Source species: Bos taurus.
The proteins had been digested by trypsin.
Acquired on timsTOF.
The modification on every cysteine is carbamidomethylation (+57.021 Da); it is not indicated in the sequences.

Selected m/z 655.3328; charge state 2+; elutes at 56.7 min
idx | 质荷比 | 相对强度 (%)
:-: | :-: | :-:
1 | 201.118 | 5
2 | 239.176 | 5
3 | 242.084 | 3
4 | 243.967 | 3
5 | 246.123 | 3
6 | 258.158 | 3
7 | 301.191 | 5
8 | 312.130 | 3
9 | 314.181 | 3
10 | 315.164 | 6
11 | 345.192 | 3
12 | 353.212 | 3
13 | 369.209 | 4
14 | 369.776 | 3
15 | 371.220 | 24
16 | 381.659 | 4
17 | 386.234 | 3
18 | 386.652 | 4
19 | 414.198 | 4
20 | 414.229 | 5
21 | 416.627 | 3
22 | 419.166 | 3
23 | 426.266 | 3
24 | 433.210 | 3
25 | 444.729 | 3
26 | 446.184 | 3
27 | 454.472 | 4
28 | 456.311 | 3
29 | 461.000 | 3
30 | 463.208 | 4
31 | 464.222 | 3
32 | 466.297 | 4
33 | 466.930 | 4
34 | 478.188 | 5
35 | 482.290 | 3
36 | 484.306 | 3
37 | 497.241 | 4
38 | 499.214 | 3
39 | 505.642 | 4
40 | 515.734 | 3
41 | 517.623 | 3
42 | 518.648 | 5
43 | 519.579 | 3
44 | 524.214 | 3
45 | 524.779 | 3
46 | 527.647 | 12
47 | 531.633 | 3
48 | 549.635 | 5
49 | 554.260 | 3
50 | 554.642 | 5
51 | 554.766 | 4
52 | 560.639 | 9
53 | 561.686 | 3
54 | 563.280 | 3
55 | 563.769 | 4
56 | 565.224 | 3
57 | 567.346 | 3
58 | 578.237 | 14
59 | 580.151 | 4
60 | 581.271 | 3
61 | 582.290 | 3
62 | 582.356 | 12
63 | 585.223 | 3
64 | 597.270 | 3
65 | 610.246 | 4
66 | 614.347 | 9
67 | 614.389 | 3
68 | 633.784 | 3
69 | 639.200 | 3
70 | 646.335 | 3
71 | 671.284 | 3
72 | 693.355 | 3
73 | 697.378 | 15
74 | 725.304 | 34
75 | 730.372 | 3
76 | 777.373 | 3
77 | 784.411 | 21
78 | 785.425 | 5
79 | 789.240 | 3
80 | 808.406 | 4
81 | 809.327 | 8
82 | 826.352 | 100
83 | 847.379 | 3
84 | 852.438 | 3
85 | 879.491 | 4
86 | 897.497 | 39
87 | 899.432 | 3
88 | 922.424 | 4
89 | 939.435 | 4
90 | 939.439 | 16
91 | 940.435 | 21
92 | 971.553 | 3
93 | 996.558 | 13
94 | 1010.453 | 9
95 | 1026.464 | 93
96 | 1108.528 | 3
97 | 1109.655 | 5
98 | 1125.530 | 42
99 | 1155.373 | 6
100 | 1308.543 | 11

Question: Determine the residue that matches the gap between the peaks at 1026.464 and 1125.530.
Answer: A gap of 99.066 fits valine (V), residue mass 99.068.

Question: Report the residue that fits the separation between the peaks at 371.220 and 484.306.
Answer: Gap 113.086: leucine or isoleucine (L/I), residue mass 113.084.

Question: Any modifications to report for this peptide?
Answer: No reportable modification.

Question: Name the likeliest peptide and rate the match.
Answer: ALVSITFDNSDK [confident]

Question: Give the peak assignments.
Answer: 826.352 -> y(7) | 1026.464 -> y(9) | 1125.530 -> y(10) | 725.304 -> y(6) | 371.220 -> b(4) | 939.439 -> y(8) | 578.237 -> y(5) | 809.327 -> y(7)-NH3 | 478.188 -> int(TFDN) | 466.297 -> b(5)-H2O | 554.766 -> y(10)-NH3(2+) | 922.424 -> y(8)-NH3 | 463.208 -> y(4) | 456.311 -> a(5) | 353.212 -> b(4)-H2O | 567.346 -> b(6)-H2O | 563.280 -> y(10)(2+) | 646.335 -> p-H2O(2+) | 446.184 -> y(4)-NH3 | 484.306 -> b(5) | 1108.528 -> y(10)-NH3 | 554.260 -> y(10)-H2O(2+)